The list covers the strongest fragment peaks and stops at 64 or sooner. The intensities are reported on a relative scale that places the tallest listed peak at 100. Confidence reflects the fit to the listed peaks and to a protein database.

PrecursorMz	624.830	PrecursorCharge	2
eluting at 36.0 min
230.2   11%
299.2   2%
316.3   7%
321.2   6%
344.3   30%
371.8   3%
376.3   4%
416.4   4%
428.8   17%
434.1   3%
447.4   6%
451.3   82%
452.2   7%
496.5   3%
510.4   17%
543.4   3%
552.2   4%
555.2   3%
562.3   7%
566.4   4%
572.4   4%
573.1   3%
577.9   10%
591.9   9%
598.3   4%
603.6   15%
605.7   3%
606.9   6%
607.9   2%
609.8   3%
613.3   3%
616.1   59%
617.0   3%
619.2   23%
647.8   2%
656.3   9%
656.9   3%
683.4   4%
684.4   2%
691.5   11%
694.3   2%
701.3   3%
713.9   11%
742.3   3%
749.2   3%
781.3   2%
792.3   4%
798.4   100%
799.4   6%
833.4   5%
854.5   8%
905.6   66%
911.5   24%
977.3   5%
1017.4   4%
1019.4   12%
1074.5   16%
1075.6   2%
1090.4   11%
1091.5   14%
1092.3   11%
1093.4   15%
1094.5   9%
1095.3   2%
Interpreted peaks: 451.3 (y(3) +IYR); 566.4 (y(4) +D); 694.3 (y(5) +Q); 905.6 (y(7) +PN); 344.3 (b(1) +(+229.16)-N); 555.2 (b(3) +PN); 683.4 (b(4) +Q); 798.4 (b(5) +D); 911.5 (b(6) +I); 1074.5 (b(7) +Y); 321.2 (y(2)-NH3); 316.3 (a(1)); 616.1 (prec-H2O++); 452.2 (y(3) iso1); 684.4 (b(4) iso1); 799.4 (b(5) iso1); 1075.6 (b(7) iso1)
Peptide matches:
1. (+229.16)-NPNQDIYR - very strong
PTMs: a TMT 6/10/11-plex tag on the N-terminus
Calculated mass: 1247.6461 Da
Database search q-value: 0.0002
Species: Mus musculus
Neutral mass: 1247.645 Da
Order not shown by the fragments: P2-N3

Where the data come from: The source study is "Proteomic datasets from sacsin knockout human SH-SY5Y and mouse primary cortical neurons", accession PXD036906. The sample was sourced from Mus musculus. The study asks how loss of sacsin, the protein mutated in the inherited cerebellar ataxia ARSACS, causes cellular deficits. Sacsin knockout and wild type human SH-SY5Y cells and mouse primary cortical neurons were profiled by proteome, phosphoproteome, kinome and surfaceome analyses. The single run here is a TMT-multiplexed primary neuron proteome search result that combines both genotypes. The protease used was trypsin. Method used for fragmentation: CID. The fragment scans are low resolution (about ±0.5 m/z).